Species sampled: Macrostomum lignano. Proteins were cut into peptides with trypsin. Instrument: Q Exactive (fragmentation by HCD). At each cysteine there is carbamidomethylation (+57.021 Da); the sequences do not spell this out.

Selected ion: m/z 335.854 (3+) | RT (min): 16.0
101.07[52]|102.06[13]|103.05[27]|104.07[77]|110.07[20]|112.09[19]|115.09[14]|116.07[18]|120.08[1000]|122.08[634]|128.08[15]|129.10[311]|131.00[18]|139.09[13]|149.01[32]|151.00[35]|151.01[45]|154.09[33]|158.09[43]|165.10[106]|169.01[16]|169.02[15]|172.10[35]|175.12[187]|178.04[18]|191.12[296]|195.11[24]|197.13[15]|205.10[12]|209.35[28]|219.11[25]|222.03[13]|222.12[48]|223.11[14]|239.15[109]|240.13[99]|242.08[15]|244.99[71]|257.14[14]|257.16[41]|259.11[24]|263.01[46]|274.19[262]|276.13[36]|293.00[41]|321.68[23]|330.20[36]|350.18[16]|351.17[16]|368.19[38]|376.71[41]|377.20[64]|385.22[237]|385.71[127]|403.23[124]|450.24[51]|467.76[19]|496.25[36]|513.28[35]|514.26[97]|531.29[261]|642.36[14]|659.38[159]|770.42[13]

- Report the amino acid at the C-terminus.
  Arginine, written R.

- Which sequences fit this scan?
  AFQKQEVR (0.99)

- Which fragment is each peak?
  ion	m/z
y1	175.12
y2	274.19
y3	403.23
y4	531.29
y5	659.38
y5 2+	330.20
y7 2+	467.76
b2	219.11
y1-NH3	158.09
y2-NH3	257.16
y3-H2O	385.22
y4-H2O	513.28
y4-NH3	514.26
y4-H2O 2+	257.14
y5-NH3	642.36
y5-NH3 2+	321.68
y6-NH3	770.42
y6-NH3 2+	385.71
a2	191.12
int. FQ	276.13
imm. Q	101.07
imm. E	102.06
imm. R-NH3	112.09
imm. F	120.08

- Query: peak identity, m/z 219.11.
  The peak at m/z 219.11 comes from b2, that is, the first 2 residues (AF), charge 1+.

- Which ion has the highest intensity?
  mz=120.08; ion=imm. F; description=the immonium ion of phenylalanine

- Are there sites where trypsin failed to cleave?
  The chain stayed uncut after K4, which makes 1.

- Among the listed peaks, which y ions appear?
  y1, y2, y3, y4, y5 and y7.